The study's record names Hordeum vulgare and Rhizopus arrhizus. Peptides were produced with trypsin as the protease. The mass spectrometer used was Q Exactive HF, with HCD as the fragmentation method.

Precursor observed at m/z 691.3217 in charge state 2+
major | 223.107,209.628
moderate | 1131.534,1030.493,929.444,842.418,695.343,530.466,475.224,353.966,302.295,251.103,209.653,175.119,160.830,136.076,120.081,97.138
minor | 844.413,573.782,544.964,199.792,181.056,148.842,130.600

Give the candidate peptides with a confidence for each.
SYTTSFGTTFNR
Confidence: almost certain

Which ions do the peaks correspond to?
ion	m/z
y1	175.119
y6	695.343
y7	842.418
y8	929.444
y9	1030.493
y10	1131.534
b2	251.103
a2	223.107
Imm-F	120.081
Imm-Y	136.076

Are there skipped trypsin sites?
None.